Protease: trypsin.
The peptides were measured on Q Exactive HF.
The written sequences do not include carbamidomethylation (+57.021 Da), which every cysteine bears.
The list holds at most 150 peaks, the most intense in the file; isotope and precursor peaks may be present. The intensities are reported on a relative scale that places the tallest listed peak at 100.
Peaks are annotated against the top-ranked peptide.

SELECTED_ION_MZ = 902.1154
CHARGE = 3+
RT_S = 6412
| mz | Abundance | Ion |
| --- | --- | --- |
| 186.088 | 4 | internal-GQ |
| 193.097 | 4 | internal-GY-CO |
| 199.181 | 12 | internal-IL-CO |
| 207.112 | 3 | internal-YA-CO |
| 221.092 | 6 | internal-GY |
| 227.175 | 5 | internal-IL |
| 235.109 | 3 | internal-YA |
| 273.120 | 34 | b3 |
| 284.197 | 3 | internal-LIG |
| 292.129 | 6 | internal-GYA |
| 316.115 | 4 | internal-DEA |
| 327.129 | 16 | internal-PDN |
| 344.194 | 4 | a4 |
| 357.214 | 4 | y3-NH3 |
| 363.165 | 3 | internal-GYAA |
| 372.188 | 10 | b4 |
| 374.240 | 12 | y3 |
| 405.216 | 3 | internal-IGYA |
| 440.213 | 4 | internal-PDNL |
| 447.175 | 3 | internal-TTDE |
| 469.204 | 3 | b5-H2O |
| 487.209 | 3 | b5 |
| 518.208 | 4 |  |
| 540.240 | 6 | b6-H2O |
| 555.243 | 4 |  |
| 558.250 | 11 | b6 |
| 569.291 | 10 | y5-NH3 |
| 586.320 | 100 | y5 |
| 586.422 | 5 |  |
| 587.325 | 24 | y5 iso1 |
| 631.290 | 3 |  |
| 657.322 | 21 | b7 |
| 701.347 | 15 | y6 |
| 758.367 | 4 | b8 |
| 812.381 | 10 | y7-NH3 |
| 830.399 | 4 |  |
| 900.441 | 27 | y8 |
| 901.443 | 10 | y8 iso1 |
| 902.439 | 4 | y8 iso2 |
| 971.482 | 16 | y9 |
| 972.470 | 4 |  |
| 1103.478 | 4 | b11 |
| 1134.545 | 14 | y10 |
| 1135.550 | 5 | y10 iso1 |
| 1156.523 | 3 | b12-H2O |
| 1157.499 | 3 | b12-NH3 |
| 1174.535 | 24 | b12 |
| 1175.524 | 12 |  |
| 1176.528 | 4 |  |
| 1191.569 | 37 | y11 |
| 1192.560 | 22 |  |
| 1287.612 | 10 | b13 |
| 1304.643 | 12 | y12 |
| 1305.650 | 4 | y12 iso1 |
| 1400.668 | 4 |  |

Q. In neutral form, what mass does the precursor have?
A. Take the m/z, subtract 1.00728, multiply what remains by 3, and you get 2703.324 Da.

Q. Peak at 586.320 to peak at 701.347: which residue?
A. The match is aspartate (D): gap 115.027, residue mass 115.027.

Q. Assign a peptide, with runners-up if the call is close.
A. SGQVDAVTTDEAILIGYAAQDPDNLK
How sure: secure, 99%
Lower-ranked matches: -

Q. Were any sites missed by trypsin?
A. No missed cleavages.

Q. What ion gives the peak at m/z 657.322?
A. m/z: 657.322 | Ion: b7 | Description: the first 7 residues (SGQVDAV), charge 1+

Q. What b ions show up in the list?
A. b3, b4, b5, b6, b7, b8, b11, b12 and b13.

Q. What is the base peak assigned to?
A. For m/z 586.320, the assignment is y5: the last 5 residues (PDNLK), charge 1+.